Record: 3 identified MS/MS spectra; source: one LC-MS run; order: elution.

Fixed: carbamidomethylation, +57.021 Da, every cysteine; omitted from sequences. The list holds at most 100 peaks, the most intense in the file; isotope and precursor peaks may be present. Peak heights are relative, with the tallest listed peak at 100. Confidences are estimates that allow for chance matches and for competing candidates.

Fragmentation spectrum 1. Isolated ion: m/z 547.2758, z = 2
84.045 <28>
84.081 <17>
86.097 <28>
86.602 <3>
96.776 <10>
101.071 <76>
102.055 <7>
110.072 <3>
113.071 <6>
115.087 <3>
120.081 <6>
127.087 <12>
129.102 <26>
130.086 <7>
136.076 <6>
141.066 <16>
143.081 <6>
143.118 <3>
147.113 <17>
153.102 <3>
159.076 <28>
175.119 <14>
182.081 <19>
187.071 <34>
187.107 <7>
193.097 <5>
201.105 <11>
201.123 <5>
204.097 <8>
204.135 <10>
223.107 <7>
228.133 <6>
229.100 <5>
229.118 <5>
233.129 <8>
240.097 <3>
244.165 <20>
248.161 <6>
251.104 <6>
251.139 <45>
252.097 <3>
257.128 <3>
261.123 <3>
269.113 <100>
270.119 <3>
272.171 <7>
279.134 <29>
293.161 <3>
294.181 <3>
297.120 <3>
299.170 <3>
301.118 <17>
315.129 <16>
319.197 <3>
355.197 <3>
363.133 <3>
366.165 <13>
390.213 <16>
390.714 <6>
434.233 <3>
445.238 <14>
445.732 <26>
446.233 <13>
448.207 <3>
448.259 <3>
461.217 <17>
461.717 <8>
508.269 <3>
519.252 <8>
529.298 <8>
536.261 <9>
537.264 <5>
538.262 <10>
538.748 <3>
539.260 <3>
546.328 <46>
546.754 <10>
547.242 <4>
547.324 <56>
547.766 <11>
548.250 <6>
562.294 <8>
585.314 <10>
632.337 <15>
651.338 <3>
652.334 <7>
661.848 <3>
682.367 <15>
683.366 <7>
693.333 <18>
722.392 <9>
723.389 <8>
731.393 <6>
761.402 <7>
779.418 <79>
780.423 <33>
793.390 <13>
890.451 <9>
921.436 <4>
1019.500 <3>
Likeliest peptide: GEQPPHGFPK
P(correct): 99%
Molecular formula: C50H72N14O14
Calculated monoisotopic mass: 1092.5352 Da
Error: +1.6 ppm
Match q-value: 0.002
What each peak is: y1 147.113; y2 244.165; y4 448.259; y5 585.314; y5++ 293.161; y6 682.367; y7 779.418; y7++ 390.213; b2 187.071; b3 315.129; y1-H2O 129.102; y1-NH3 130.086; y8-NH3 890.451; y8-NH3++ 445.732; y9-NH3 1019.500; b3-H2O 297.120; a2 159.076; int(PPHGF) 536.261; imm E-H2O 84.045; imm K-NH3 84.081; imm Q 101.071; imm E 102.055; imm H 110.072; imm F 120.081; y7++ M+1 390.714; y8-NH3++ M+1 446.233; int(PPHGF) M+1 537.264; y6 M+1 683.366; y7 M+1 780.423

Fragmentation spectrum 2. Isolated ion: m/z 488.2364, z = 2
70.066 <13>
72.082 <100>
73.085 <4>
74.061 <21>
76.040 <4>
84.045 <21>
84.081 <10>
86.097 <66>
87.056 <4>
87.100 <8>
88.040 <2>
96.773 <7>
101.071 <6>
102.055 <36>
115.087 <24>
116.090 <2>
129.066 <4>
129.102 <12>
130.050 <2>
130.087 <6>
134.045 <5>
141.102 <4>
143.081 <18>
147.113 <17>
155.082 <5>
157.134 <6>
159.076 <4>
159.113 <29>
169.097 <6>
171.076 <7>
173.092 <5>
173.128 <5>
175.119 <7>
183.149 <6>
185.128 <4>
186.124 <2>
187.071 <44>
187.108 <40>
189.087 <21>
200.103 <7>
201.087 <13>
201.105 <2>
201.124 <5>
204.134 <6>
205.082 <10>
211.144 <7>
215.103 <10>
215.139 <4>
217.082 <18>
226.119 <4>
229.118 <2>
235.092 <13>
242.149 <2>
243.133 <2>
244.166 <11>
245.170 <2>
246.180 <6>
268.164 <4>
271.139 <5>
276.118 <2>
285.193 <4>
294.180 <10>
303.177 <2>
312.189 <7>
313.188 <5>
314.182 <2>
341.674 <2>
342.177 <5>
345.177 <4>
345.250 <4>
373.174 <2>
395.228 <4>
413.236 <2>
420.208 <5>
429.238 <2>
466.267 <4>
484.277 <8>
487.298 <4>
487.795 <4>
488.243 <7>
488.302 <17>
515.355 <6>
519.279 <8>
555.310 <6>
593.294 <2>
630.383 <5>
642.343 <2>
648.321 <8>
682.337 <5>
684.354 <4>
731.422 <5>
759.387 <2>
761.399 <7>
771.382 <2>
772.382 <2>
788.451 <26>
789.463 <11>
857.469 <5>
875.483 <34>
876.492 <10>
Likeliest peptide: SEPLTTAAEG
P(correct): 90%
Molecular formula: C40H66N10O18
Calculated monoisotopic mass: 974.4557 Da
Error: +2.7 ppm
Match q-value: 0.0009
What each peak is: y1 76.040; y2 205.082; y3 276.118; y8 759.387; b2 217.082; b8 771.382; y2-H2O 187.071; b7-H2O 682.337; a2 189.087; int(PLT-H2O) 294.180; int(PLT) 312.189; int(TTAA) 345.177; int(TAAE) 373.174; int(PLTT) 413.236; int(PLTTA) 484.277; int(PLTTAA) 555.310; imm P 70.066; imm T 74.061; imm E-H2O 84.045; imm L/I 86.097; imm E 102.055; imm L/I M+1 87.100

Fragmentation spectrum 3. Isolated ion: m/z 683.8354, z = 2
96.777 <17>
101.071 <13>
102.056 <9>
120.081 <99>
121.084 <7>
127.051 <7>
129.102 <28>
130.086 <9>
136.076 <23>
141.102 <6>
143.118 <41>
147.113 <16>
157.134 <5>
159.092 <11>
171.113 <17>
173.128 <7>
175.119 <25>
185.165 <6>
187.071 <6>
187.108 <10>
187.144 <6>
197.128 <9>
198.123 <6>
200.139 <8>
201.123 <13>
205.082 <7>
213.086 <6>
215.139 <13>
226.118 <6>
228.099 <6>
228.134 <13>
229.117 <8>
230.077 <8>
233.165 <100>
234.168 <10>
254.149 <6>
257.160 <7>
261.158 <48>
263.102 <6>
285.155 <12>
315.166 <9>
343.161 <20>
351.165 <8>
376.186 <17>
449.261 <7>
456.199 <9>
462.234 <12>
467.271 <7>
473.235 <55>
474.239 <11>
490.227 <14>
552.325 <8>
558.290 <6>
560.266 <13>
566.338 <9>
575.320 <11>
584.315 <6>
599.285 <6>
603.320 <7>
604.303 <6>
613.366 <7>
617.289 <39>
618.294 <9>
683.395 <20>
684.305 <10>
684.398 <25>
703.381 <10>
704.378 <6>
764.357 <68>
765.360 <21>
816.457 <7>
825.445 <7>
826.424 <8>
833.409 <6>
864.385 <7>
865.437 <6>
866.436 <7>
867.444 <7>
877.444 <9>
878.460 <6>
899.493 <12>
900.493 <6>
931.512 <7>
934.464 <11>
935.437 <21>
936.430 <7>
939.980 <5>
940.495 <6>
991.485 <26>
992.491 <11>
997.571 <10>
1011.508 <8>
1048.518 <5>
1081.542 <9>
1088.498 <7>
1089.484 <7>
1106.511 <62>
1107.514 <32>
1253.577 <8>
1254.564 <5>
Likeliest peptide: LFDGGIFGSPDNK
P(correct): 99%
Molecular formula: C62H91N15O20
Calculated monoisotopic mass: 1365.6565 Da
Error: -0.2 ppm
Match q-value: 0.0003
What each peak is: y1 147.113; y4 473.235; y5 560.266; y6 617.289; y7 764.357; y8 877.444; y9 934.464; y12 1253.577; b2 261.158; b3 376.186; b5 490.227; b6 603.320; b10 991.485; b11 1106.511; y1-H2O 129.102; y1-NH3 130.086; y6-H2O 599.285; y11-NH3 1089.484; b11-H2O 1088.498; a2 233.165; a5 462.234; a6 575.320; int(GI-CO) 143.118; int(GI) 171.113; int(PD) 213.086; int(GGI) 228.134; int(DN) 230.077; int(FD) 263.102; int(DGGI) 343.161; imm F 120.081; imm F M+1 121.084; a2 M+1 234.168; y4 M+1 474.239; y6 M+1 618.294; y7 M+1 765.360; b10 M+1 992.491; b11 M+1 1107.514

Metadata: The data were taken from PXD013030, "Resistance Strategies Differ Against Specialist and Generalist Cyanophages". Sample conditions: organism: Synechococcus; treatment: cyanophage infection. Protease: trypsin. Fragmentation: HCD; instrument: Q Exactive.